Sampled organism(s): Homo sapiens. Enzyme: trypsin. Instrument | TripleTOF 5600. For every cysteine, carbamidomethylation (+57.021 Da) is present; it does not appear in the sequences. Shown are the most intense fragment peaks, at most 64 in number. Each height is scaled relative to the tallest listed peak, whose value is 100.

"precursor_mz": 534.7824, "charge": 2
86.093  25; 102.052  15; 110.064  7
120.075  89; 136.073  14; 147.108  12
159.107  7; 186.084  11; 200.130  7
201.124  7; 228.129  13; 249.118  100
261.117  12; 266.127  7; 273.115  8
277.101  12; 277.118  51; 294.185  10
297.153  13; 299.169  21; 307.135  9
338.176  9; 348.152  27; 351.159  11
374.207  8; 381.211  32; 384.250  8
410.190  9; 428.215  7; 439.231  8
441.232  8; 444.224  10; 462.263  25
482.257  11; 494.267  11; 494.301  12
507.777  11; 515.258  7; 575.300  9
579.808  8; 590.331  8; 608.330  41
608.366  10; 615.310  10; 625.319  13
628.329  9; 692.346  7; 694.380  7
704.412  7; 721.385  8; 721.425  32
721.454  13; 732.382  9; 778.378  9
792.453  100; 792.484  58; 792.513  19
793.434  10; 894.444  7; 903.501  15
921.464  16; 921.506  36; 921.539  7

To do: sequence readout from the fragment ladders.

Neutral precursor mass: 1067.550 Da, from m/z 534.7824 at charge 2+.

y series read C-terminus first; origin at water plus a proton (19.018):
y2 294.185: +275.167 = a gap that fits F + K (order open)
y3 381.211: +87.026 = S
y4 494.301: +113.090 = L/I
y5 608.330: +114.029 = N
y6 721.425: +113.095 = L/I
y7 792.453: +71.028 = A
y8 921.506: +129.053 = E
Spacing between the final y ion and MH+: 147.05 = F

b ladder from the N-terminus, baseline proton = 1.007:
b2 277.118: +276.111 = a gap that fits E + F (order open)
b3 348.152: +71.034 = A

Sequence with mass gaps: FEALNLS(275.167 Da). L is written for L/I.

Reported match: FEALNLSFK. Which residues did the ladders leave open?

275.167 = FK (calculated 275.163)
Total: 1067.565 Da calculated, 1067.550 Da from the precursor.

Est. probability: 0.99
Interpreted peaks: y7 792.45 | b2 277.12 | y5 608.33 | y8 921.51 | y6 721.43 | y3 381.21 | b3 348.15 | ALN internal 299.17 | y8-H2O 903.50 | y4 494.30 | y2 294.19 | y5-H2O 590.33 | EALN internal 428.22